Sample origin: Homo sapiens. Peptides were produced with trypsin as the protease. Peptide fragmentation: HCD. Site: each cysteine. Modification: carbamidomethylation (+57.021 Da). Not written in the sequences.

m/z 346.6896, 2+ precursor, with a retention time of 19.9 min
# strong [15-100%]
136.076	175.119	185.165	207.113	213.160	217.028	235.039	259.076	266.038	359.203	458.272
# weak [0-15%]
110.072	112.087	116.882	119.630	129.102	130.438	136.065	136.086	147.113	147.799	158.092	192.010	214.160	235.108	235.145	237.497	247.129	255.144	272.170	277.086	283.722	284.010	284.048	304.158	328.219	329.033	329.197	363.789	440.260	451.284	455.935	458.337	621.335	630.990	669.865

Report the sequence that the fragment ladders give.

Neutral precursor mass: 691.365 Da, from m/z 346.6896 at charge 2+.

y ions, from the C-terminus, starting at water plus a proton (19.018):
y1 175.119: +156.101 = R
y2 272.170: +97.051 = P
y3 359.203: +87.033 = S
y4 458.272: +99.069 = V
y5 621.335: +163.063 = Y
Gap from the last y ion to MH+: 71.04 = A

Assigned peptide AYVSPR, theoretical mass 691.365 Da.

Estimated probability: 0.99
What each peak is: {"immonium R-NH3": 112.087, "immonium Y": 136.076, "y1-NH3": 158.092, "y1": 175.119, "a2": 207.113, "b2": 235.108, "y2-NH3": 255.144, "y2": 272.170, "y3": 359.203, "y4-H2O": 440.260, "y4": 458.272, "y5": 621.335}